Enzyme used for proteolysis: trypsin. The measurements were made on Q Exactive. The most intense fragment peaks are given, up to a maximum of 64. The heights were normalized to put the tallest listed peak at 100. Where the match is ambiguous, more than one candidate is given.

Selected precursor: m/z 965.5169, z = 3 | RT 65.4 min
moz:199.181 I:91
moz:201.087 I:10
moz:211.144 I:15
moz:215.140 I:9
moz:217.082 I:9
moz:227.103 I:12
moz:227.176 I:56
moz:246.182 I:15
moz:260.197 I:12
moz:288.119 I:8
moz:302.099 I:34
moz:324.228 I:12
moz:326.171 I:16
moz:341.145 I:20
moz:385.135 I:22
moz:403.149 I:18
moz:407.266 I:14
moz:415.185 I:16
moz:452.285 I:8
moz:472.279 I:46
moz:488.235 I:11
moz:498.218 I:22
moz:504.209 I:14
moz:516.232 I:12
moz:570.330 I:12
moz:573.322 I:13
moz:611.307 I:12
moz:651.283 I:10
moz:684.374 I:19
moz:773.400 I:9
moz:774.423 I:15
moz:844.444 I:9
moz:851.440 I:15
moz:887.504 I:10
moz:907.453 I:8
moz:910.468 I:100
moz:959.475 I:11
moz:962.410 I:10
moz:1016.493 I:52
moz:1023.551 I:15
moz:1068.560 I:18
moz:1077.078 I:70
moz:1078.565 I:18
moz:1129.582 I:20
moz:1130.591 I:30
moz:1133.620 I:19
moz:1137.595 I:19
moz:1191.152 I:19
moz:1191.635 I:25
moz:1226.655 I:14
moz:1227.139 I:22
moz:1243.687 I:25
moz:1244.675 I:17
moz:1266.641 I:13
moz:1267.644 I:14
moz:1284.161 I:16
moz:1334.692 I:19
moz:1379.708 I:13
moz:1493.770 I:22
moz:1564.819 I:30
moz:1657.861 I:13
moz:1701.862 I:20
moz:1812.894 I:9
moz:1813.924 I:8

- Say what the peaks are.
  y2 +LK (260.197); y3 +F (407.266); y4 +Y (570.330); y5 +N (684.374); y7 +PE (910.468); y8 +L (1023.551); y9 +N (1137.595); y10 +E (1266.641); y12 +NL (1493.770); y13 +A (1564.819); y14 +H (1701.862); y14++ (851.440); y18++ (1077.078); y19++ +L (1133.620); y21++ +AD (1226.655); y22++ +N[Deamidated] (1284.161); y23++ +T (1334.692); b2 +LL (227.176); y15-NH3 (1812.894); y18-NH3++ (1068.560); b6-H2O (611.307); a2 (199.181); int(LP) (211.144); int(LT) (215.140); int(TN[Deamidated]) (217.082); int(PE) (227.103); int(TN[Deamidated]A) (288.119); int(N[Deamidated]AD) (302.099); int(LPL) (324.228); int(DLP) (326.171); int(PEN) (341.145); int(TN[Deamidated]AD) (403.149); int(N[Deamidated]ADL) (415.185); int(PLIQ) (452.285); int(PENY) (504.209); int(PENYF) (651.283); y10 13C (1267.644)

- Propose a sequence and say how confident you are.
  {"LLTN[Deamidated]ADLPLIQHANLENLPENYFLK": "95%"}

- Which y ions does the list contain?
  y2, y3, y4, y5, y7, y8, y9, y10, y12, y13, y14, y18, y19, y21, y22 and y23.

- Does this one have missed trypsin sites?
  Missed cleavages: none.

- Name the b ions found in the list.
  b2.